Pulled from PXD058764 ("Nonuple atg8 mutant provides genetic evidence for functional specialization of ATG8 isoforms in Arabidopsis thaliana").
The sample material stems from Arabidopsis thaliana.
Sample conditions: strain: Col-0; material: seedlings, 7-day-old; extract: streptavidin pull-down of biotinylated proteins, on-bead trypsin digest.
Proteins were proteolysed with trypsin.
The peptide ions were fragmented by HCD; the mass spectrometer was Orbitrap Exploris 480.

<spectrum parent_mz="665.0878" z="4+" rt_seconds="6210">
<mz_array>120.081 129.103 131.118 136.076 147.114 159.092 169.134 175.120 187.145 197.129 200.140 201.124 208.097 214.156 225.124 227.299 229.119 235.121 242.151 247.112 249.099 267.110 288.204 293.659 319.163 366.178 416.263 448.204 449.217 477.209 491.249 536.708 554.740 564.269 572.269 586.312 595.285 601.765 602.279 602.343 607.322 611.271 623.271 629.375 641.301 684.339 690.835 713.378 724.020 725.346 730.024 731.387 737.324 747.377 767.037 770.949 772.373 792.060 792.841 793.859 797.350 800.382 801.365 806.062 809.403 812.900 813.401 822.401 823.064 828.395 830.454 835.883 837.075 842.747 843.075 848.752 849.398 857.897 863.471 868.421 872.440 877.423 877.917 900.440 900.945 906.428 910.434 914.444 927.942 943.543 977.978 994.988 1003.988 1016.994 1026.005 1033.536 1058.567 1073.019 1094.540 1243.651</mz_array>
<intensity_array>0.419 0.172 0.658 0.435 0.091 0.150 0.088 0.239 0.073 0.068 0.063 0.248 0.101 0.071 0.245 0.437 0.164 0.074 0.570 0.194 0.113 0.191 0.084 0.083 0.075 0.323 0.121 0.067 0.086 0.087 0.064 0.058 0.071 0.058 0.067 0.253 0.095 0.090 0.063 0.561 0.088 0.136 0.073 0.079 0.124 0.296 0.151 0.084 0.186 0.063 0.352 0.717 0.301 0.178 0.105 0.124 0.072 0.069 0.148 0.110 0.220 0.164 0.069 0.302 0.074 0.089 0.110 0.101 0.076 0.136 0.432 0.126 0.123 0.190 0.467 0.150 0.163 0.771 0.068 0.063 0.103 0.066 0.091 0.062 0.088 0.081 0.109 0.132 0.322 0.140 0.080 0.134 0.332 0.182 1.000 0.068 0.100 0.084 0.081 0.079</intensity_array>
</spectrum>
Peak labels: -
Call: none found
Observed mass: 2656.322 Da